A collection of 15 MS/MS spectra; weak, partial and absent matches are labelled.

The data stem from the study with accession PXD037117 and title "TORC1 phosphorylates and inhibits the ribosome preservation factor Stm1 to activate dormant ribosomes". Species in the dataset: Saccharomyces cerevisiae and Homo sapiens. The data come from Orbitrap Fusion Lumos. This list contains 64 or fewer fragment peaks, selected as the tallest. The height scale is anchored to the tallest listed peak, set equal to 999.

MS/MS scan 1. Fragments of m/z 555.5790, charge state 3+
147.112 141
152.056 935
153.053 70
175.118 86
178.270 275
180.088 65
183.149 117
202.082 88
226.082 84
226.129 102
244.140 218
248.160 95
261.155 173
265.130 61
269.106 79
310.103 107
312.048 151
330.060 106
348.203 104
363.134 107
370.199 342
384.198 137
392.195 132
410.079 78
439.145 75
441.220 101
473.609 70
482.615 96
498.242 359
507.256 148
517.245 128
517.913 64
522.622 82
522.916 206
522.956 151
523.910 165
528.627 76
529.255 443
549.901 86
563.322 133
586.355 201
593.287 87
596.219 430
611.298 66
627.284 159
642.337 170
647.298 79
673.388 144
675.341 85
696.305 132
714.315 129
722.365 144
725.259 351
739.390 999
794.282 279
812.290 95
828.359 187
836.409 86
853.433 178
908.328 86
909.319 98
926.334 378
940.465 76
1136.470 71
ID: RSS(ph)ANESNPLHMNK
Estimated confidence: weak
Next best: RS(ph)SANESNPLHMNK (weak)
These differ only in where the modification sits.
Assignments (best match):
y6+	739.390
y4+	529.255
b5+	596.219
b8+	926.334
b5-H3PO4+	498.242
b6+	725.259
y6++	370.199
b7-H2O+	794.282
b2+	244.140
p-H3PO4+++	522.916
b8-H3PO4+	828.359
y7+	853.433
y2+	261.155
y5+	642.337
b6-H3PO4+	627.284
y6-NH3+	722.365
y1+	147.112
b4-H3PO4+	384.198
y3+	392.195
b7-H3PO4+	714.315
b6++	363.134
internal-PLH	348.203
b2-H2O+	226.129
b8-H2O+ 13C	909.319
b7+	812.290
internal-SN	202.082
internal-PLHMN	593.287
b8-H2O+	908.328
y7-NH3+	836.409
p-NH3+++	549.901
internal-HM	269.106
y8+	940.465
b10+	1136.470
y4++	265.130

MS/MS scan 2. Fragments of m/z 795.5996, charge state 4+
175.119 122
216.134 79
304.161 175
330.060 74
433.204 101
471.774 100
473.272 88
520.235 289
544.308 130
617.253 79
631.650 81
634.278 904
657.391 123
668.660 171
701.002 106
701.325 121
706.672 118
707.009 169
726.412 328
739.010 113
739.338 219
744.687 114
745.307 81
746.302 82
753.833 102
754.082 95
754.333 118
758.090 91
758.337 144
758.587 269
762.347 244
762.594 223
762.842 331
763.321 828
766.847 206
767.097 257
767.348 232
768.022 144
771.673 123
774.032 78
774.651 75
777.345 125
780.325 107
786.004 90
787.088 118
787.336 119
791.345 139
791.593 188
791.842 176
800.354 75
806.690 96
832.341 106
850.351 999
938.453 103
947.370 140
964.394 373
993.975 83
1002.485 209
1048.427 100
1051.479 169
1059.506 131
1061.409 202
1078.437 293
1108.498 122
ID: KSSVAALS(ph)PFTNNHHASSGQNNSENSEER
Estimated confidence: moderate
Next best: KSSVAALSPFTNNHHAS(ph)SGQNNSENSEER (very weak); KSSVAALSPFTNNHHASS(ph)GQNNSENSEER (very weak)
These differ only in where the modification sits.
Assignments (best match):
y7+	850.351
y5+	634.278
y6+	763.321
y8+	964.394
b8-H3PO4+	726.412
y9+	1078.437
y4+	520.235
b21+++	739.338
b20-H3PO4++	1002.485
y9-NH3+	1061.409
p-NH3++++ 13C	791.593
p-NH3++++ 13C2	791.842
y2+	304.161
b20++	1051.479
y8-NH3+	947.370
p-NH3++++	791.345
b21-H3PO4++	1059.506
b6+	544.308
b22+++	777.345
b7+	657.391
b21++	1108.498
y1+	175.119
b20+++	701.325
y7-H2O+	832.341
b19-H3PO4++	938.453
y3+	433.204
y21+++	786.004
b5+	473.272
y6-H2O+	745.307
y5-NH3+	617.253
b2+	216.134

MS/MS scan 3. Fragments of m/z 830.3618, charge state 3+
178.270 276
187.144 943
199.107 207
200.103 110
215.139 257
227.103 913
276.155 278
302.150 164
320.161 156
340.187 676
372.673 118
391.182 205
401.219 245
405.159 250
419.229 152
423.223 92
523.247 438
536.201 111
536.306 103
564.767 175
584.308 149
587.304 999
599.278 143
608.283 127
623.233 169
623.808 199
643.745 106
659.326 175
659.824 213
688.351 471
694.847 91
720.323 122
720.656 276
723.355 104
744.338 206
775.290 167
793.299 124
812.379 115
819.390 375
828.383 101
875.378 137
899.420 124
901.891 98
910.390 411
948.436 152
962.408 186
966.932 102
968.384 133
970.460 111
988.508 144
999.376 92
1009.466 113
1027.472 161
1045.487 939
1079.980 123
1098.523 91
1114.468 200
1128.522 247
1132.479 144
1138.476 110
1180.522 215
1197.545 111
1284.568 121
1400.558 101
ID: TIPELPFC(cam)MSST(ph)PEMTPVDEK
Estimated confidence: strong
Error: +0.9 ppm
Assignments:
y5+	587.304
a2+	187.144
y9+	1045.487
internal-PE	227.103
internal-IPE	340.187
y6+	688.351
y9++	523.247
y7+	819.390
y2+	276.155
b2+	215.139
internal-PFC(cam)	405.159
y10-H3PO4+	1128.522
internal-TP	199.107
internal-PELPFC(cam)	744.338
y3+	391.182
y10-H3PO4++	564.767
internal-PFC(cam)MS	623.233
y9-H2O+	1027.472
y8+	948.436
internal-PELPF	584.308
y16++	968.384
y11-H3PO4++	608.283
internal-PFC(cam)M	536.201
b5-H2O+	536.306
y12+	1400.558
b4-H2O+	423.223

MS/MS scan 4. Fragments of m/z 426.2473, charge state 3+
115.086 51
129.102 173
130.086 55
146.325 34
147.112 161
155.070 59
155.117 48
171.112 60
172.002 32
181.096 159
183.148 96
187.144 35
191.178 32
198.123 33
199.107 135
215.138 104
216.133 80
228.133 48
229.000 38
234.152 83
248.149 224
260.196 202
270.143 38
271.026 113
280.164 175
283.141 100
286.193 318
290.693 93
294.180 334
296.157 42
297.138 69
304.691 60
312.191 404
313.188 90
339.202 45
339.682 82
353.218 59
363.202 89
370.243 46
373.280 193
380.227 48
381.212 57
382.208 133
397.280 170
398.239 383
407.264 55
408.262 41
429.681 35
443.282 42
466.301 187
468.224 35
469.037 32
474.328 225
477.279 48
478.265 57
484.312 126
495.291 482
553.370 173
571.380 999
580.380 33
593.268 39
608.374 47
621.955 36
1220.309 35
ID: SKS(ph)LPLPTLLK
Estimated confidence: strong
Next best: S(ph)KSLPLPTLLK (very weak)
These differ only in where the modification sits.
Error: -0.2 ppm
Assignments (best match):
y5+	571.380
b5-H3PO4+	495.291
internal-LPT	312.191
b4-H3PO4+	398.239
internal-LPT-H2O	294.180
y5++	286.193
y4+	474.328
b5-H3PO4++	248.149
y2+	260.196
y3+	373.280
y1-H2O+	129.102
y5-H2O+	553.370
y1+	147.112
b2-NH3+	199.107
internal-TL	215.138
internal-LPT 13C	313.188
b2+	216.133
b5++	297.138
b6-H3PO4++	304.691
b7-H3PO4++	353.218
y1-NH3+	130.086
b6-H3PO4+	608.374
b5+	593.268
y3++	187.144
b2-H2O+	198.123

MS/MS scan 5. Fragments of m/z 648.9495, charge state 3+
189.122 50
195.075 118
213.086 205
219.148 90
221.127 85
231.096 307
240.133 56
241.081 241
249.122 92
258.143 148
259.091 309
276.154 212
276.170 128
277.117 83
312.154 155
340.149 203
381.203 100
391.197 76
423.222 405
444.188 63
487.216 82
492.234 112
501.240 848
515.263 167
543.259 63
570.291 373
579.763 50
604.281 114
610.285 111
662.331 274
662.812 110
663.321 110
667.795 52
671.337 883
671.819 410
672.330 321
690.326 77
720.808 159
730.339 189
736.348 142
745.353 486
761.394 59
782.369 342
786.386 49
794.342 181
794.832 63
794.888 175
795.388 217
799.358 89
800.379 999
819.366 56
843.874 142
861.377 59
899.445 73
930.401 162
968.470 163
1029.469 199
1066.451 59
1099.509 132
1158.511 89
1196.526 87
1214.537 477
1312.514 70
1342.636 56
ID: EEVFKDMS(ph)VETFFEK
Estimated confidence: very strong
Error: +0.1 ppm
Assignments:
y6+	800.379
y5+	671.337
y12-H3PO4++	745.353
y10-H3PO4+	1214.537
y11-H3PO4++	671.819
y3+	423.222
y4+	570.291
y6-H2O+	782.369
y11-H3PO4++ 13C	672.330
b2+	259.091
a2+	231.096
b2-H2O+	241.081
y13-H3PO4++ 13C	795.388
y2+	276.154
b3-H2O+	340.149
b6-H2O+	730.339
y12++	794.342
y13-H3PO4++	794.888
y8-H3PO4+	968.470
y11++	720.808
y2-H2O+	258.143
y13++	843.874
y9-H3PO4+	1099.509
internal-FK	276.170
internal-TF	249.122
internal-TF-CO	221.127
internal-FE	277.117
b4-H2O+	487.216
internal-FKD	391.197
y7+	899.445
y10+	1312.514
y12++ 13C	794.832
b7-H2O+	861.377
y8+	1066.451
y11-H3PO4+	1342.636

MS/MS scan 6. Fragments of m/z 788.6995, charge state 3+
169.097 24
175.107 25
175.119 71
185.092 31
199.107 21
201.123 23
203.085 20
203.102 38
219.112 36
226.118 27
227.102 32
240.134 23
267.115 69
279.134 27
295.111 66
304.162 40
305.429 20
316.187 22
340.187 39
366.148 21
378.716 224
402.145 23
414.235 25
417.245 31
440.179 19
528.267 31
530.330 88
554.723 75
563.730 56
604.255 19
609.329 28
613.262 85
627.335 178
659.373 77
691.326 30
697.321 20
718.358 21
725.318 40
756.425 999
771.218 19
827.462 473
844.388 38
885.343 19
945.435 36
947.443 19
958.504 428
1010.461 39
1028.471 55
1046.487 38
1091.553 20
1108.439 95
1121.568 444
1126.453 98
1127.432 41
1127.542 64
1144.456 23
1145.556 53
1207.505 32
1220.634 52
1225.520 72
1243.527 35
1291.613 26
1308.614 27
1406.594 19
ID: TTLET(ph)VC(cam)GTTVYMAPELIER
Estimated confidence: strong
Error: -1.0 ppm
Assignments:
y6+	756.425
y7+	827.462
y9+	1121.568
y8+	958.504
y6++	378.716
b6-H3PO4+	627.335
b10-H2O+	1126.453
y4+	530.330
y5+	659.373
b11-H2O+	1225.520
y1+	175.119
internal-YM-CO	267.115
internal-YM	295.111
b11-H3PO4+	1145.556
y10+	1220.634
b6+	725.318
y2+	304.162
internal-PEL	340.187
b2+	203.102
b8-H3PO4+	844.388
b10-H3PO4+	1046.487
b9-H3PO4+	945.435
b11+	1243.527
internal-PE	227.102
y3+	417.245
b2-H2O+	185.092
b5-H3PO4+	528.267
b12-H3PO4+	1308.614
a2+	175.107
y7++	414.235
internal-AP	169.097
internal-TV	201.123
b10+	1144.456
b3+	316.187
internal-YMA	366.148
internal-PE-CO	199.107
internal-MA	203.085
a6+	697.321
b7+	885.343
b12+	1406.594

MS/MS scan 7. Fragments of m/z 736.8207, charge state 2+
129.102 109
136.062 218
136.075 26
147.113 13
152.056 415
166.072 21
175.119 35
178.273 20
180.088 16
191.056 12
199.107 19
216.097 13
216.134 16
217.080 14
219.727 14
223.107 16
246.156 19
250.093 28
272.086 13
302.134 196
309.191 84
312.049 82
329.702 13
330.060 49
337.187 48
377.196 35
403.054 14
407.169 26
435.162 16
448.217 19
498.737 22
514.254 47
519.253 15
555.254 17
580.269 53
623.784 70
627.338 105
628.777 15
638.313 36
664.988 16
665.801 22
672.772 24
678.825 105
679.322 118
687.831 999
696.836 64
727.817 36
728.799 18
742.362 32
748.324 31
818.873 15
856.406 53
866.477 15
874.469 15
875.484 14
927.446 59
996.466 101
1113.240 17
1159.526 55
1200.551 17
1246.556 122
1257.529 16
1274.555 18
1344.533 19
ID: KSYS(ph)ANDLHMAR
Estimated confidence: very strong
Error: -0.7 ppm
Assignments:
p-H3PO4++	687.831
y11-H3PO4+	1246.556
y5+	627.338
y9-H3PO4+	996.466
y11-H3PO4++	623.784
y8+	927.446
y10-H3PO4+	1159.526
y7+	856.406
y10-H3PO4++	580.269
y4+	514.254
p-H2O++	727.817
y1+	175.119
y3+	377.196
y6+	742.362
b7-H3PO4+	748.324
Y immonium	136.075
y11++	672.772
y9-H3PO4++	498.737
b4-H3PO4+	448.217
y2+	246.156
y11+	1344.533
b2-NH3+	199.107
b11-H3PO4+	1200.551
b2+	216.134
b5-H3PO4+	519.253

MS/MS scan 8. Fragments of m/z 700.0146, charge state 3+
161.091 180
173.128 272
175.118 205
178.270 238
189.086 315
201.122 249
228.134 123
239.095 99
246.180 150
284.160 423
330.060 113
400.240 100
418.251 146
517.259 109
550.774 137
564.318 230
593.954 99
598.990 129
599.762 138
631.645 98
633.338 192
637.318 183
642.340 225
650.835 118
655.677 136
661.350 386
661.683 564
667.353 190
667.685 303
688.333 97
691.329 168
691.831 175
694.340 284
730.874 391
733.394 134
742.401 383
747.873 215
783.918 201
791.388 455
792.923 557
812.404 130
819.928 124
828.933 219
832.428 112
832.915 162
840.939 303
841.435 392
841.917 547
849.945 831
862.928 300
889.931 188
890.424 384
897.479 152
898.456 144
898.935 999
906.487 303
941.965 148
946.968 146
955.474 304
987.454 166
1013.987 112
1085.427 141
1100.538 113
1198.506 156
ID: STINTSLSS(ph)PLRVEDSRR
Estimated confidence: moderate
Next best: STINTSLS(ph)SPLRVEDSRR (very weak)
These differ only in where the modification sits.
Assignments (best match):
y15++	898.935
y15-H3PO4++	849.945
y14-H3PO4++	792.923
y14++	841.917
y13++	791.388
b3-H2O+	284.160
y15-NH3++	890.424
y13-H3PO4++	742.401
b2+	189.086
y16++	955.474
p-H3PO4+++ 13C	667.685
y16-H3PO4++	906.487
p-NH3+++	694.340
internal-SL-CO	173.128
internal-SL	201.122
y9++	564.318
y11-H3PO4++	642.340
y12++	747.873
y1+	175.118
p-H3PO4+++	667.353
y15-H2O++	889.931
y16+++	637.318
a2+	161.091
y11++ 13C	691.831
y11++	691.329
y16-NH3++	946.968
y3+	418.251
internal-IN	228.134
b5+	517.259
y3-H2O+	400.240

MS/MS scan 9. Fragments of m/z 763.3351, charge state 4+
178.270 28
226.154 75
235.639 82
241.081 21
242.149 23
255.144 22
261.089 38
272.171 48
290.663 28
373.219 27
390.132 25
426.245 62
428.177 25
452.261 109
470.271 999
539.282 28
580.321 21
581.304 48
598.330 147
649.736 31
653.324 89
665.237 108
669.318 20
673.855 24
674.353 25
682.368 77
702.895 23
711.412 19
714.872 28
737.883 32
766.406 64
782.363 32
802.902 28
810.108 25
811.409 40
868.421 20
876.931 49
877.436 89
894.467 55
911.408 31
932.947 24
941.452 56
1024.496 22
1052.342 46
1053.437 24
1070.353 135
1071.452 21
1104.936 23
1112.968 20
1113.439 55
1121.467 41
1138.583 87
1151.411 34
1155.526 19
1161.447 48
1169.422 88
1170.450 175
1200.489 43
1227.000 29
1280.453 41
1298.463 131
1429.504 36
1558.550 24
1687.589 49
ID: EKET(ph)EEEDVEMEEPKPSENLQPTPR
Estimated confidence: very strong
Error: +0.1 ppm
Assignments:
y4+	470.271
b19++	1170.450
y5+	598.330
b8+	1070.353
b10+	1298.463
y4-H2O+	452.261
internal-PKPSEN	653.324
y15++ 13C	877.436
b9+	1169.422
y10+	1138.583
y4++	235.639
y12++	682.368
internal-PK	226.154
y16++	941.452
b18++	1113.439
y15++	876.931
b13+	1687.589
y2+	272.171
b19-H2O++	1161.447
y5-NH3+	581.304
b8-H2O+	1052.342
b10-H3PO4+	1200.489
b19-H3PO4++	1121.467
b10-H2O+	1280.453
y14++	811.409
internal-EM	261.089
b11+	1429.504
b9-H2O+	1151.411
y13-H2O++	737.883
b10++	649.736
b20++	1227.000
y14-NH3++	802.902
y5-H2O++	290.663
internal-PKPSE	539.282
y3+	373.219
internal-PSEN	428.177
y12-NH3++ 13C	674.353
internal-EME	390.132
b12+	1558.550
y16-NH3++	932.947
y12-NH3++	673.855
internal-LQ	242.149
y9-NH3+	1024.496
y2-NH3+	255.144
y5-H2O+	580.321
b9-H3PO4+	1071.452
internal-PSENLQ	669.318
y15-NH3++	868.421
y6+	711.412

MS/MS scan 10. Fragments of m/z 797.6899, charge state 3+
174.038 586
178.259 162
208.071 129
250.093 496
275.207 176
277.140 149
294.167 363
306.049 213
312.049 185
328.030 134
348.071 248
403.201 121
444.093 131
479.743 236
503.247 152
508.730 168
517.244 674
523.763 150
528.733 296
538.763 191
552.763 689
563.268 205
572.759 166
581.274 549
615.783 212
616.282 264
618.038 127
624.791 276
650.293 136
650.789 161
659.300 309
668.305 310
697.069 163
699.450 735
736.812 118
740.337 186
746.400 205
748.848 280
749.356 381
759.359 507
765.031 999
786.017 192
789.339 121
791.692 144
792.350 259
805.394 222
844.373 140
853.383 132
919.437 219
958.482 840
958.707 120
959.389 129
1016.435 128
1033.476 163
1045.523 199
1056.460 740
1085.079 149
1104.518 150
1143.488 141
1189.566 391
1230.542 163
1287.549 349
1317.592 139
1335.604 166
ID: HRPGDIENNAGSSPDSAT(ph)TEKK
Estimated confidence: weak
Next best: HRPGDIENNAGSSPDSATT(ph)EKK (very weak); HRPGDIENNAGSSPDS(ph)ATTEKK (very weak)
These differ only in where the modification sits.
Assignments (best match):
p-H3PO4+++	765.031
y9-H3PO4+	958.482
y9+	1056.460
b10++	552.763
b9++	517.244
b11++	581.274
y12-H3PO4+	1189.566
b2+	294.167
y12+	1287.549
b13++	668.305
y9++	528.733
b12++	624.791
y9-H3PO4++	479.743
b7+	805.394
b8+	919.437
b5+	563.268
y7-H3PO4+	746.400
y10-H3PO4+	1045.523
y2+	275.207
b9-NH3++	508.730
b13+	1335.604
b11-NH3++	572.759
b9+	1033.476
b10+	1104.518
b2-NH3+	277.140
p-H2O+++	791.692
y10+	1143.488
y7+	844.373
b13-H2O+	1317.592
b17++	853.383
b7++	403.201
y14++	736.812

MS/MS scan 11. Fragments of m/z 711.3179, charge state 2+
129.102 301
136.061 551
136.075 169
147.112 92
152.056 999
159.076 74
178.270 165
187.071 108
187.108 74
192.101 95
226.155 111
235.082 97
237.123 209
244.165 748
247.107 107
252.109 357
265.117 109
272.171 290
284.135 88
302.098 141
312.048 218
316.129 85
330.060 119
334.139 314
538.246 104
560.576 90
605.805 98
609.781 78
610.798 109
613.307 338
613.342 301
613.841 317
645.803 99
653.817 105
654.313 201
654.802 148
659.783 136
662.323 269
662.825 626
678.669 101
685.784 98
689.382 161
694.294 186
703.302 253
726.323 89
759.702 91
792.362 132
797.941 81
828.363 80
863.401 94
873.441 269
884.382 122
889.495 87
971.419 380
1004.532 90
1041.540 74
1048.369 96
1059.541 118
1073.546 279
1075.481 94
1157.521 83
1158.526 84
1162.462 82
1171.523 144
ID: none found

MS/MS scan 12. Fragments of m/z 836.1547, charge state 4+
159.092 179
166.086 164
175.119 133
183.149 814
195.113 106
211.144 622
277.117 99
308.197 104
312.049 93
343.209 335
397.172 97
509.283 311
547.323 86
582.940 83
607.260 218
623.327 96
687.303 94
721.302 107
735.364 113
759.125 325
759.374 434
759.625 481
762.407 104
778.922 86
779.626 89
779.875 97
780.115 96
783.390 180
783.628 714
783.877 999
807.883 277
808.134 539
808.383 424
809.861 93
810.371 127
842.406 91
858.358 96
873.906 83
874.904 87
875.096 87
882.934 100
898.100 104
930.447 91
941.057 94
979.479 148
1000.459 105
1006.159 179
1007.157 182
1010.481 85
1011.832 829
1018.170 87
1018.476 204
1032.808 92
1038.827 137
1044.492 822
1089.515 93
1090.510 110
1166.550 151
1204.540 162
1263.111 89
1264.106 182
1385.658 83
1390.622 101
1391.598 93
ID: no confident match

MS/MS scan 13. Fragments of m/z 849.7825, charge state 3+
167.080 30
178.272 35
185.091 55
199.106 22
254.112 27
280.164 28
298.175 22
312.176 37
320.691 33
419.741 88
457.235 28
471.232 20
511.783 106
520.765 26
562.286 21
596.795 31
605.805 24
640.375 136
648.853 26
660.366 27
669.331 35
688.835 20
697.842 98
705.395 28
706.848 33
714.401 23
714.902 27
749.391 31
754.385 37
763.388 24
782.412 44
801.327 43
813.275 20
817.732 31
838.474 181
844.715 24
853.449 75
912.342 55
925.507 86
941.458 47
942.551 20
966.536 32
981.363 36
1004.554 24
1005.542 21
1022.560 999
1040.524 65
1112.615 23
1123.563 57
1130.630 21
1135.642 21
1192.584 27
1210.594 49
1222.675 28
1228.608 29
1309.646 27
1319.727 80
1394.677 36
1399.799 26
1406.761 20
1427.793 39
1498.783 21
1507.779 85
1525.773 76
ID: KRYS(ph)LNVVTSPSIPSPTPSAPIR
Estimated confidence: very strong
Error: -0.0 ppm
Assignments:
y10+	1022.560
y8+	838.474
y6+	640.375
y10++	511.783
b12-H2O++	697.842
y8++	419.741
y9+	925.507
y13+	1319.727
b13+	1525.773
b8+	1040.524
b9-H2O+	1123.563
internal-SP	185.091
b10-H2O+	1210.594
b7+	941.458
b13-H3PO4+	1427.793
y6-NH3++	312.176
b12-H2O+	1394.677
b12++	706.848
y6++	320.691
internal-SP-H2O	167.080
b10+	1228.608
internal-PSI-H2O	280.164
y12+	1222.675
b13-H3PO4++ 13C	714.902
y13++	660.366
b8++	520.765
y10-H2O+	1004.554
b10-H2O++	605.805
b13++	763.388
b13-H3PO4++	714.401
internal-PSI	298.175
internal-PT	199.106
b9-H2O++	562.286
b10-H3PO4+	1130.630
y10-H2O+ 13C	1005.542
y11+	1135.642
b8-H3PO4+	942.551
y14+	1406.761
b7++	471.232

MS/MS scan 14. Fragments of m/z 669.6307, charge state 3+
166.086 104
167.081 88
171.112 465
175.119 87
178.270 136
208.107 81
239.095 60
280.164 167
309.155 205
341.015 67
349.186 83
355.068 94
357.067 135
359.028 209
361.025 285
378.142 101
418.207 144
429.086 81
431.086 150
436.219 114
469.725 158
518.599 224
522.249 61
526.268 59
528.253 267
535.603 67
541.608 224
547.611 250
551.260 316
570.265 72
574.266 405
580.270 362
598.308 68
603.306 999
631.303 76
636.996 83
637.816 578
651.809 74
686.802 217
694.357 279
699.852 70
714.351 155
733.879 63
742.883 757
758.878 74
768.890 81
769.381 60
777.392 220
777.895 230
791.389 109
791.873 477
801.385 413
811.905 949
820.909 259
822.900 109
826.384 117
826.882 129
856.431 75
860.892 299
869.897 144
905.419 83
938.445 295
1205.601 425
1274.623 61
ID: VASS(ph)PIS(ph)PGLHSTQYFR
Estimated confidence: strong
Error: +0.1 ppm
Assignments:
y10++	603.306
y13-H3PO4++	742.883
y11-H3PO4++	637.816
y13++	791.873
b2+	171.112
y10+	1205.601
y6+	801.385
y7+	938.445
y12-H3PO4++	694.357
y11++	686.802
y7++	469.725
y5+	714.351
y15-H3PO4++	869.897
y14-H3PO4++ 13C	826.882
y14-H3PO4++	826.384
internal-S(ph)PI	378.142
y1+	175.119
y16-H3PO4++	905.419
y11-H3PO4+	1274.623
y8++	526.268

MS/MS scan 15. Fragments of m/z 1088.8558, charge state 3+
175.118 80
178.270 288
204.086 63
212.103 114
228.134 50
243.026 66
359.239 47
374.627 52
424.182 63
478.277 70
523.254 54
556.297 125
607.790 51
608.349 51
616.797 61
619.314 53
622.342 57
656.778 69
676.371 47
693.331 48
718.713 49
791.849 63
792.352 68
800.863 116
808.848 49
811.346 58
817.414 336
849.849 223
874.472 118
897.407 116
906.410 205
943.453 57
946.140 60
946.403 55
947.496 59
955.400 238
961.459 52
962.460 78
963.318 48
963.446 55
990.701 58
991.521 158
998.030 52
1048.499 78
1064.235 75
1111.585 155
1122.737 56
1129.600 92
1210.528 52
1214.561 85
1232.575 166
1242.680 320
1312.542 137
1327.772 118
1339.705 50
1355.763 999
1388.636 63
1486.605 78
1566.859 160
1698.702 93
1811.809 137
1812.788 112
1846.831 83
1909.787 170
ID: LNLHPTPTPGTIIPNPDSS(ph)PSSGSPTSSAAQR
Estimated confidence: weak
Next best: LNLHPTPTPGTIIPNPDSSPS(ph)SGSPTSSAAQR (weak); LNLHPTPTPGTIIPNPDSSPSSGS(ph)PTSSAAQR (very weak); LNLHPTPTPGTIIPNPDS(ph)SPSSGSPTSSAAQR (very weak)
These differ only in where the modification sits.
Assignments (best match):
b13+	1355.763
y8+	817.414
b12+	1242.680
y19++	955.400
y17++	849.849
y19-H3PO4++	906.410
y19+	1909.787
y13+	1232.575
b15+	1566.859
b11-H2O+	1111.585
y19-H3PO4+	1811.809
b11-H2O++	556.297
b8+	874.472
a13+	1327.772
y17-H3PO4++	800.863
internal-PN	212.103
y19-H3PO4+ 13C	1812.788
y17+	1698.702
b11+	1129.600
y13-H2O+	1214.561
y1+	175.118
y15+	1486.605
y11+	1048.499
b4+	478.277
internal-PNPD	424.182
y15-H3PO4+	1388.636
y13++	616.797
y10-H2O+	943.453
y19-H2O++	946.403
y6+	619.314
y10+	961.459
y13-H2O++	607.790
b2+	228.134
b6+	676.371